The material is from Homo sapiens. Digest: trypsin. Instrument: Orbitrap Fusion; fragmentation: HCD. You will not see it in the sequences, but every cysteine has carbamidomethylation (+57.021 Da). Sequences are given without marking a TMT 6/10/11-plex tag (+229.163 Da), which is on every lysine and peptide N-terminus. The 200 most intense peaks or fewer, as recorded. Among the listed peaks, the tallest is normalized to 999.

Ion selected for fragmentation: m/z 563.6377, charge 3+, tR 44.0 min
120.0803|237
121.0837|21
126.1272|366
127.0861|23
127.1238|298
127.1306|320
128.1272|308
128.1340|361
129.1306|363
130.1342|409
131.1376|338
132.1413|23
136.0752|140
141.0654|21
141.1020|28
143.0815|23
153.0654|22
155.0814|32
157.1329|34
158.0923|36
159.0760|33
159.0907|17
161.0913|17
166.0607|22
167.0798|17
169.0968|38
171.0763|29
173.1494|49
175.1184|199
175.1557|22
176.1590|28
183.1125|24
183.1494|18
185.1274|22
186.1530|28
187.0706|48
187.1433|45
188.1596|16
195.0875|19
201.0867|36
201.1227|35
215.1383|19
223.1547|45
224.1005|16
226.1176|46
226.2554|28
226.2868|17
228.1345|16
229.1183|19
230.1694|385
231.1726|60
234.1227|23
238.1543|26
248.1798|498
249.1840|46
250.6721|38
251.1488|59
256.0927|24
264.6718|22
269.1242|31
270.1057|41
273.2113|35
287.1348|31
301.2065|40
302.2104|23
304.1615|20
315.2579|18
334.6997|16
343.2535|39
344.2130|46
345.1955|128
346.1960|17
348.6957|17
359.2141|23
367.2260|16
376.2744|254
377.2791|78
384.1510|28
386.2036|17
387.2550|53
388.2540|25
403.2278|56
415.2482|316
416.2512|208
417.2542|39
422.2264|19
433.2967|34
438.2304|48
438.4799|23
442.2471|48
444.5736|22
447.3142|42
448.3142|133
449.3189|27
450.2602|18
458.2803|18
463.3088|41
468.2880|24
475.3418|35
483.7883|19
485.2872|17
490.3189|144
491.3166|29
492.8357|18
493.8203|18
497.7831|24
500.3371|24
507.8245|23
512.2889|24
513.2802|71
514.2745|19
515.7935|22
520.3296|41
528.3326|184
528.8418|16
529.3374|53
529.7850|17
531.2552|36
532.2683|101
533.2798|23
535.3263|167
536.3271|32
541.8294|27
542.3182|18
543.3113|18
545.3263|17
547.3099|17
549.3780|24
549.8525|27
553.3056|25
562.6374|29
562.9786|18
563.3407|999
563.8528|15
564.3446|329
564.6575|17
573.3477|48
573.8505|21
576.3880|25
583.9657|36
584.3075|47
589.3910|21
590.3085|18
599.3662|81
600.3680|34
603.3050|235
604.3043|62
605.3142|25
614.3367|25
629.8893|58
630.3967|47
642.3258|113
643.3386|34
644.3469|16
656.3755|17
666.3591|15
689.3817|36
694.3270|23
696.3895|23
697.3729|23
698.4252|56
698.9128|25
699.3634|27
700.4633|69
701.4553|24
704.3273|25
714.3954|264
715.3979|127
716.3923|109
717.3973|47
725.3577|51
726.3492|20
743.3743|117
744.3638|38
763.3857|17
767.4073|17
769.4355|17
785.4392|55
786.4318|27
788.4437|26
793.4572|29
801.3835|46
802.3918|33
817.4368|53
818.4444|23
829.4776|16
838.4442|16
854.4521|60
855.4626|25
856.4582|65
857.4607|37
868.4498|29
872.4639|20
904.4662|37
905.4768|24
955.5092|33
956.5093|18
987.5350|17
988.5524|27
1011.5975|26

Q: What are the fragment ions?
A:
175.1184 → y1
304.1615 → y2
403.2278 → y3
532.2683 → y4
603.3050 → y5
716.3923 → y6
817.4368 → y7
904.4662 → y8
344.2130 → b1
415.2482 → b2
528.3326 → b3
599.3662 → b4
714.3954 → b5
785.4392 → b6
872.4639 → b7
158.0923 → y1-NH3
287.1348 → y2-NH3
386.2036 → y3-NH3
699.3634 → y6-NH3
696.3895 → b5-H2O
697.3729 → b5-NH3
767.4073 → b6-H2O
854.4521 → b7-H2O
955.5092 → b8-H2O
387.2550 → a2
500.3371 → a3
230.1694 → cleaved tag
126.1272 → reporter ion
127.1238 → reporter ion
127.1306 → reporter ion
128.1272 → reporter ion
128.1340 → reporter ion
129.1306 → reporter ion
130.1342 → reporter ion
131.1376 → reporter ion
132.1413 → reporter ion 13C
231.1726 → cleaved tag 13C
529.3374 → b3 13C
600.3680 → b4 13C
604.3043 → y5 13C
715.3979 → b5 13C
717.3973 → y6 13C
818.4444 → y7 13C
855.4626 → b7-H2O 13C
905.4768 → y8 13C
956.5093 → b8-H2O 13C

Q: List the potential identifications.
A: NAIAN[Deamidated]ASTLAEVER [secure]